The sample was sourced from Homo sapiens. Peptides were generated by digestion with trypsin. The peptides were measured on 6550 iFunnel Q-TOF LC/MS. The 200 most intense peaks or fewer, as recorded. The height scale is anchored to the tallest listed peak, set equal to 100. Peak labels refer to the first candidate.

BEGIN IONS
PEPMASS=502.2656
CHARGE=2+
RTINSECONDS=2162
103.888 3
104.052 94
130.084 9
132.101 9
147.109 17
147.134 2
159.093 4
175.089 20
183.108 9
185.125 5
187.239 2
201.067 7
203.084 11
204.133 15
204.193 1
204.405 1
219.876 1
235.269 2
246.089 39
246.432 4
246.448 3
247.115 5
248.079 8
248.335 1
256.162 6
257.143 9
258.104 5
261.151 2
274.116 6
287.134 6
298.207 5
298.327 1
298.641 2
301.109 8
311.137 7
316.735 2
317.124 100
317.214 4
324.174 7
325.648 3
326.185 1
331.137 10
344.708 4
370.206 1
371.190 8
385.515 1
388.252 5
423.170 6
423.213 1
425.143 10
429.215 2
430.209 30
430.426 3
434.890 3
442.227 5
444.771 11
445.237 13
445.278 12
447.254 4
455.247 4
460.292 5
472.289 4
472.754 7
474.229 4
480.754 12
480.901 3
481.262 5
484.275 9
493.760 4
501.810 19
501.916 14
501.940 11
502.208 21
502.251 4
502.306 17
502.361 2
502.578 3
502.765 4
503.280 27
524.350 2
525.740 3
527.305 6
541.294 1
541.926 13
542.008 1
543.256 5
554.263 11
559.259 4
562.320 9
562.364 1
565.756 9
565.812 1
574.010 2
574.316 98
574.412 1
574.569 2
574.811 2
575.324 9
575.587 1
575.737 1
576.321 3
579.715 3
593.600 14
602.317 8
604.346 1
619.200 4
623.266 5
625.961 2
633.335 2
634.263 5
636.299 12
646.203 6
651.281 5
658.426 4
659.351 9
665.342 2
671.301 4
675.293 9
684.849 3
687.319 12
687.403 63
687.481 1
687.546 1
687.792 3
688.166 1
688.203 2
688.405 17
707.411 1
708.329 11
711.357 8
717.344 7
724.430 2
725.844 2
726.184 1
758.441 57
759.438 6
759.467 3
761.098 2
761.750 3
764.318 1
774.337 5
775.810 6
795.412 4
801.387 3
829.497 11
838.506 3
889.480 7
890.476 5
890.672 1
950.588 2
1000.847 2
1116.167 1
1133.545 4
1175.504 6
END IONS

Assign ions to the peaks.
147.109 y1, 204.133 y2, 317.214 y3, 388.252 y4, 574.316 y6, 687.403 y7, 758.441 y8, 889.480 y9, 445.237 y9++, 246.089 b2, 317.124 b3, 430.209 b4, 687.319 b7, 130.084 y1-NH3, 493.760 precursor-NH3++, 175.089 internal MA-CO, 203.084 internal MA, 256.162 internal AIA, 371.190 internal AIAD, 104.052 M immonium, 759.438 y8 isotope, 890.476 y9 isotope

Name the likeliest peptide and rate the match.
[+43.0058]-AMAIADALGK (highly likely)